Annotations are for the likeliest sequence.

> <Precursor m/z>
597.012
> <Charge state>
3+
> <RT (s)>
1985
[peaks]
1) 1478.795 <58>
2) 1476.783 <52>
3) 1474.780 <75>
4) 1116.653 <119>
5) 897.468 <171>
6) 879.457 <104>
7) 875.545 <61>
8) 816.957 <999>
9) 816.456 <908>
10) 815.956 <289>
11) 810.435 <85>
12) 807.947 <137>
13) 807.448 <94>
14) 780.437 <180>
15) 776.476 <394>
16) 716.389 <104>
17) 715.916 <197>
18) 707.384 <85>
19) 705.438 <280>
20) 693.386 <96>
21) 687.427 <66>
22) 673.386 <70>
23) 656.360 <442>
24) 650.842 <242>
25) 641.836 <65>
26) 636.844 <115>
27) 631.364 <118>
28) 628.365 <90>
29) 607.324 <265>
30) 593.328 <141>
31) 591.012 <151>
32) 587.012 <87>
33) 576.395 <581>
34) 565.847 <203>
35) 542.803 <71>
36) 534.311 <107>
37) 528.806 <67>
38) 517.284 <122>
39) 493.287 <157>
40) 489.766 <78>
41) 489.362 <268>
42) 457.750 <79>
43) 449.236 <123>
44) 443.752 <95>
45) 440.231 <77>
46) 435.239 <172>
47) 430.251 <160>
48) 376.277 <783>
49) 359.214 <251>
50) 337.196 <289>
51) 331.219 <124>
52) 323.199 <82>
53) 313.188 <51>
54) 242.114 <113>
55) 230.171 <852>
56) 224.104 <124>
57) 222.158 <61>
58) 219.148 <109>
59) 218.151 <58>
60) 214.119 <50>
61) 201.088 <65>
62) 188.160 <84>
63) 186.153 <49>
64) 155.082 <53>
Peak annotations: y(1) +K[TMT6plex] at 376.277; y(2) +I at 489.362; y(3) +S at 576.395; y(4) +E at 705.438; y(5) +A at 776.476; y(6) +V at 875.545; y(9) +PGS at 1116.653; y(12)²⁺ +ASR at 715.916; b(1) +[TMT6plex]-E at 359.214; b(2) +A at 430.251; b(3) +S at 517.284; b(4) +R at 673.386; b(4)²⁺ at 337.196; b(7)²⁺ +PGS at 457.750; b(9)²⁺ +VA at 542.803; b(10)²⁺ +E at 607.324; b(11)²⁺ +S at 650.842; b(12)²⁺ +I at 707.384; y(4)-H2O at 687.427; y(10)-NH3²⁺ at 628.365; b(4)-NH3 at 656.360; b(6)-NH3 at 810.435; b(7)-NH3 at 897.468; b(7)-NH3²⁺ at 449.236; b(11)-H2O²⁺ at 641.836; a(1) at 331.219; precursor-H2O³⁺ at 591.012; int. PG at 155.082; int. AE at 201.088; int. PGS-H2O at 224.104; int. PGS at 242.114; cleaved tag at 230.171
Sequence: [TMT6plex]-EASRPGSVAESIK[TMT6plex]
Posterior probability: 0.99
Competing matches: none found
Modified residues: a TMT 6/10/11-plex tag on the N-terminus and a TMT 6/10/11-plex tag on K13 | Chemical formula: C71[13C]8H135N19[15N]2O25 | Monoisotopic mass: 1788.0147 Da | Matched intensity: 57% | Cleavages seen: 10 of 12 | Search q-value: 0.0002 | Source protein: Microtubule-associated protein futsch (futsch, Q9W596) | Neutral mass: 1788.014 Da | Order taken from the database: P5-S7

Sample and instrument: Biological source: Drosophila melanogaster. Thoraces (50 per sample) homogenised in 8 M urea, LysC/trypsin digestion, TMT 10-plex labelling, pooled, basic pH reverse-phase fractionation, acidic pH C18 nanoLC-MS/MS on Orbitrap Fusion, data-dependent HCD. The protease here was trypsin. The instrument was Orbitrap Fusion, and the fragmentation method was HCD.